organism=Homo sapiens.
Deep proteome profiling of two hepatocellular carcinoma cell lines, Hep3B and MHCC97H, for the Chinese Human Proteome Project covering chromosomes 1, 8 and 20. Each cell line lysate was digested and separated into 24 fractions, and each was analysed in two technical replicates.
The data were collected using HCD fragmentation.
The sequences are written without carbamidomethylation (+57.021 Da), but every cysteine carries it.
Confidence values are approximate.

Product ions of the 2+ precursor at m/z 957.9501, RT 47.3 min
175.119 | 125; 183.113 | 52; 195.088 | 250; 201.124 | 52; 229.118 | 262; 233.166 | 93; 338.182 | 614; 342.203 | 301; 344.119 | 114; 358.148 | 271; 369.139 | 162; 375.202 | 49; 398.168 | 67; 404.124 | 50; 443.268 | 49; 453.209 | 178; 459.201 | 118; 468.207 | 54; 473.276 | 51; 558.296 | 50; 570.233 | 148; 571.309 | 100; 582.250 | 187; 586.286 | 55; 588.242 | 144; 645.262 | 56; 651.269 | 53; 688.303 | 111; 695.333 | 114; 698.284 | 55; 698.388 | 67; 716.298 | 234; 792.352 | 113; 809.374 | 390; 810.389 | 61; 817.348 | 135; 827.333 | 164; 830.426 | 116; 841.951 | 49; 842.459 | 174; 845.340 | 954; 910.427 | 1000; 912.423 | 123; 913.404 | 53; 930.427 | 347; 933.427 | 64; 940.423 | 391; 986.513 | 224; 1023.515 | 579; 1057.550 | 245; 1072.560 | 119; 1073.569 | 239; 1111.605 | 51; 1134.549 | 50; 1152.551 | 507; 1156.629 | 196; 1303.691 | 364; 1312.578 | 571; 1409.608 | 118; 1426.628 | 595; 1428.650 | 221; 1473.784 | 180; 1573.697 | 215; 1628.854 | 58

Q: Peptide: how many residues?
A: Peptide length = 15 residues.

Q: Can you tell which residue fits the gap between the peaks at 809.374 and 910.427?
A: Difference 101.053, in line with threonine (T) (residue mass 101.048).

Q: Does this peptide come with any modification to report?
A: The answer is no.

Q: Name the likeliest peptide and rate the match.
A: LDLFNCEITNLEDYR 99%

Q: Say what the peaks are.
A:
y1+: 175.12
a2+: 201.12
b2+: 229.12
y2+: 338.18
b3+: 342.20
LFN internal: 375.20
NCE internal: 404.12
y3+: 453.21
y4+: 582.25
b5-NH3+: 586.29
y5+: 695.33
y6-NH3+: 792.35
y6+: 809.37
y7+: 910.43
y8+: 1023.52
y9-H2O+: 1134.55
y9+: 1152.55
y10+: 1312.58
y11-NH3+: 1409.61
y11+: 1426.63
y12+: 1573.70

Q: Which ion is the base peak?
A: m/z 910.427 represents y7+, namely the last 7 residues (TNLEDYR), charge 1+.

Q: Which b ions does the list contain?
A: b2 and b3.